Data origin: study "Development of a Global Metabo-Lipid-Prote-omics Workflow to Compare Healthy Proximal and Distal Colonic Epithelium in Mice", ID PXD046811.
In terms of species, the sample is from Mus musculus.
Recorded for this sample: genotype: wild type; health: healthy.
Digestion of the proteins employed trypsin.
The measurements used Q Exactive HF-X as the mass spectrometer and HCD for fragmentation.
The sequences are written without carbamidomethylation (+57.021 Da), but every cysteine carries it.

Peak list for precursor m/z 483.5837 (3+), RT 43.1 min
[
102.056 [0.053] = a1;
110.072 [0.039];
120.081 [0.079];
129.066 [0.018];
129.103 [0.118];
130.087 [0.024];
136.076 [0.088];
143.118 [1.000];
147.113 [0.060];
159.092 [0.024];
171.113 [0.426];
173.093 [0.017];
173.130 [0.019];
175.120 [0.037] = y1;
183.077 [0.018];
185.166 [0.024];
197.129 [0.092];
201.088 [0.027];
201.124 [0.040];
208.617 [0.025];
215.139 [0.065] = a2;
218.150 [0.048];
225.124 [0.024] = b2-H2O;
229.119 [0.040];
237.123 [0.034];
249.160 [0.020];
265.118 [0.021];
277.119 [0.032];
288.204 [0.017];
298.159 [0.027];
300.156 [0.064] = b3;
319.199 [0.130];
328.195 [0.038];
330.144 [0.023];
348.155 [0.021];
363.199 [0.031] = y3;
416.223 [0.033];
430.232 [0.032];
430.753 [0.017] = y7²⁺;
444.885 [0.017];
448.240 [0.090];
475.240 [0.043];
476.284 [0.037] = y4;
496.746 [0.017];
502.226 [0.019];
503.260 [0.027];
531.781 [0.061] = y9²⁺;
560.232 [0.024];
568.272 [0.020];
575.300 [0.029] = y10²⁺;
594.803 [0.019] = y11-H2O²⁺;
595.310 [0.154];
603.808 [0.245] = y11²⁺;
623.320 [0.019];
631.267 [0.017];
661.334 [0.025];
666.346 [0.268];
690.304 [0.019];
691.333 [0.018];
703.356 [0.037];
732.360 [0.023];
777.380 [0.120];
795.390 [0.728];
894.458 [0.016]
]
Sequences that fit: {"EIGSSDREVLTSR": "90%"}
Modified residues: none
Molecular formula: C58H101N19O24
Monoisotopic mass: 1447.7267 Da
Precursor mass error: +1.8 ppm
Backbone bonds with an ion: 7 of 12
Protein match: Polyribonucleotide nucleotidyltransferase 1, mitochondrial (Pnpt1, Q8K1R3)
Taxon: Mus musculus
Measured neutral mass: 1447.729 Da
Residues the ladder does not order: E1-I2, S5-D6, R7-V9, T11-S12
Likely interfering peptide: AVEAFETAK (2+), giving 147.113: y1 | 171.113: b2 | 218.150: y2 | 319.199: y3 | 448.240: y4 | 595.310: y5 | 666.346: y6 | 795.390: y7 | 894.458: y8